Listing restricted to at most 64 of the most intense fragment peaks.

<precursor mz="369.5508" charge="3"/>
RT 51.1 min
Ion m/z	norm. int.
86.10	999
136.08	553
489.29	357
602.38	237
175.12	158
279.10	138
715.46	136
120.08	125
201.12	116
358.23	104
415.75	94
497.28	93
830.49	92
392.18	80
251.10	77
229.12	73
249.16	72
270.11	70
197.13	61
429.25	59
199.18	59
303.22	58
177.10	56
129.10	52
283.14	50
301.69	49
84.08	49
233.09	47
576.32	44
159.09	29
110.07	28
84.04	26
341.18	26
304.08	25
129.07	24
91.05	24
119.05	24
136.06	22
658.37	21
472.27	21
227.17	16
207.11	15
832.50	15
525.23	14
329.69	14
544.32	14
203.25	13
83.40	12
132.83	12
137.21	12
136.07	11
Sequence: LYDLIWKR
Match probability: 99%
Modifications: none
Calculated mass: 1105.6284 Da
Precursor mass error: +1.9 ppm
Order not shown by the fragments: none
Interpreted peaks: 84.08 = imm. K-NH3 | 86.10 = imm. L/I | 136.08 = imm. Y | 159.09 = imm. W | 175.12 = y1 | 199.18 = internal-LI-CO | 201.12 = internal-DL-CO | 227.17 = internal-LI | 229.12 = internal-DL | 249.16 = a2 | 251.10 = internal-YD-CO | 279.10 = internal-YD | 301.69 = y4 2+ | 303.22 = y2 | 358.23 = y5 2+ | 392.18 = b3 | 415.75 = y6 2+ | 472.27 = y3-NH3 | 489.29 = y3 | 497.28 = y7 2+ | 602.38 = y4 | 715.46 = y5 | 830.49 = y6

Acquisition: In terms of species, the sample is from Maribacter sp. MAR_2009_72. For digestion, trypsin was used. Which instrument and fragmentation? Q Exactive HF and HCD.